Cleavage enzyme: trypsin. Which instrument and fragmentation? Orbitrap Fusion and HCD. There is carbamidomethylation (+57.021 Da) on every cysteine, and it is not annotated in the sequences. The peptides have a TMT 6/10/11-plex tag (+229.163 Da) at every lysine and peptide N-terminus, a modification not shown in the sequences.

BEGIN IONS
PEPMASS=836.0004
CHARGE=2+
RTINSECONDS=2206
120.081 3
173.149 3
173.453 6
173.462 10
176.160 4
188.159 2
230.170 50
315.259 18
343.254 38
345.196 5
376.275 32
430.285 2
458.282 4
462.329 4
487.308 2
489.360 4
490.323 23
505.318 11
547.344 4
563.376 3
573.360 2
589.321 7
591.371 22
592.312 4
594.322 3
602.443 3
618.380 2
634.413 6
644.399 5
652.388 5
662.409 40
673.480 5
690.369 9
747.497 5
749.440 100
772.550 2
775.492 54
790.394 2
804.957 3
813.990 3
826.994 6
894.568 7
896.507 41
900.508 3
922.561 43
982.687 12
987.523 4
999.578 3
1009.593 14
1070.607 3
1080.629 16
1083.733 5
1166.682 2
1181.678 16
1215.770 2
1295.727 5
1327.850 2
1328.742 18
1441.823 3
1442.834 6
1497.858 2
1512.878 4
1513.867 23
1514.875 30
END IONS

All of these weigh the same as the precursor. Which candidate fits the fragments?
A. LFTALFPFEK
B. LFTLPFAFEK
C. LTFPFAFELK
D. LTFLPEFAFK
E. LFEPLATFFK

Option: A; peptide: LFTALFPFEK.

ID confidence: 99%
What each peak is:
| m/z | ion |
|---|---|
| 376.275 | y1 |
| 505.318 | y2 |
| 652.388 | y3 |
| 749.440 | y4 |
| 896.507 | y5 |
| 1009.593 | y6 |
| 1080.629 | y7 |
| 1181.678 | y8 |
| 1328.742 | y9 |
| 343.254 | b1 |
| 490.323 | b2 |
| 591.371 | b3 |
| 662.409 | b4 |
| 775.492 | b5 |
| 922.561 | b6 |
| 1166.682 | b8 |
| 1295.727 | b9 |
| 487.308 | y2-H2O |
| 573.360 | b3-H2O |
| 644.399 | b4-H2O |
| 315.259 | a1 |
| 462.329 | a2 |
| 563.376 | a3 |
| 634.413 | a4 |
| 747.497 | a5 |
| 894.568 | a6 |
| 826.994 | prec-H2O(2+) |
| 120.081 | imm. F |
| 230.170 | tag ion |